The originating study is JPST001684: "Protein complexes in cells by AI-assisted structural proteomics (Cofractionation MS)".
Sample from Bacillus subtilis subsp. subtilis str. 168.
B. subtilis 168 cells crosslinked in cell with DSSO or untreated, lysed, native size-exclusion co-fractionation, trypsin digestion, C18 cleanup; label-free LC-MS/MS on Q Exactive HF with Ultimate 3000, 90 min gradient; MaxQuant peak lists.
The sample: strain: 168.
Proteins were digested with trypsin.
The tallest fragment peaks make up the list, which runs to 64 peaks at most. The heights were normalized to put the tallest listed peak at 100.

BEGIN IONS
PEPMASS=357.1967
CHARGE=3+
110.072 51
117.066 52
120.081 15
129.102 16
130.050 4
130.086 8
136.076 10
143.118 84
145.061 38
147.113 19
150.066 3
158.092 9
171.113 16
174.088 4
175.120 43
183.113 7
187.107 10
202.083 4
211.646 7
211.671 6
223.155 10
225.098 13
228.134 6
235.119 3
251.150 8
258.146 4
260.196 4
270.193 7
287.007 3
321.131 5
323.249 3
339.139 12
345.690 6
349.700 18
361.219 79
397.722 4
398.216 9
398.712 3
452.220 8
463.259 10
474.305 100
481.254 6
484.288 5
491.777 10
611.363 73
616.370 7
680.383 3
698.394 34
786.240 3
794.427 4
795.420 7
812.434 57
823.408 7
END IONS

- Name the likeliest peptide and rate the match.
  SGLNSHISVR, 99%

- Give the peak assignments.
  110.072 immonium H
117.066 a2
143.118 int(GL-28)
145.061 b2
158.092 y1-17
171.113 int(GL)
174.088 int(NS-28)
175.120 y1
187.107 int(SV)
202.083 int(NS)
223.155 int(HI-28)
225.098 int(SH)
228.134 int(LN)
251.150 int(HI)
258.146 b3
321.131 int(NSH-18)
339.139 int(NSH)
349.700 y6^2
361.219 y3
397.722 y7-18^2
398.216 y7-17^2
463.259 y8^2
474.305 y4
491.777 y9^2
611.363 y5
680.383 y6-18
698.394 y6
794.427 y7-18
795.420 y7-17
812.434 y7

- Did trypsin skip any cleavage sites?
  Zero missed sites.

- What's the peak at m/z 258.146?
  That peak, m/z 258.146, is b3: the first 3 residues (SGL), charge 1+.

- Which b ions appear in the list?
  b2 and b3.

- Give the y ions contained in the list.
  y1, y3, y4, y5, y6, y7, y8 and y9.